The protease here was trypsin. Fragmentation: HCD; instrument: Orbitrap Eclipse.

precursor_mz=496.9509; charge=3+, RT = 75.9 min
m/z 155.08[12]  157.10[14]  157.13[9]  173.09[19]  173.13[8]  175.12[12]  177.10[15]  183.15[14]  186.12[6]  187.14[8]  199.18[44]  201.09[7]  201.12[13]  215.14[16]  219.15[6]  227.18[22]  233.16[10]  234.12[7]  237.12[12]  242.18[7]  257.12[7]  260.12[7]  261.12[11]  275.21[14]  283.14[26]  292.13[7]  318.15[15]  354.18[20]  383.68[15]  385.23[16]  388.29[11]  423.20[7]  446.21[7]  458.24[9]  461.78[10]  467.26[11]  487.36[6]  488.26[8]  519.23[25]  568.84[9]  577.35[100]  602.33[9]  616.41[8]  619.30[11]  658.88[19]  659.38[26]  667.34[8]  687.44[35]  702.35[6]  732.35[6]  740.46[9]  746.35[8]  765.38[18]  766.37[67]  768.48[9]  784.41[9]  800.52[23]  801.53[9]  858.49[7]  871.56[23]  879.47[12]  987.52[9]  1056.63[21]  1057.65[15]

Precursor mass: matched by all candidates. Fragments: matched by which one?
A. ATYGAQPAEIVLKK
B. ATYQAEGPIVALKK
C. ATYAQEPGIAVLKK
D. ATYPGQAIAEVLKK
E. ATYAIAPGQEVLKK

D

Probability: 99%
Identified fragments:
275.21  y2
388.29  y3
487.36  y4
616.41  y5
687.44  y6
800.52  y7
871.56  y8
1056.63  y10
577.35  y11^2
385.23  y11^3
658.88  y12^2
173.09  b2
568.84  y11-NH3^2
155.08  b2-H2O
318.15  b3-H2O
257.12  internal GQA
283.14  internal PGQ
354.18  internal PGQA
446.21  internal YPGQ
467.26  internal PGQAI
659.38  y12^2 M+1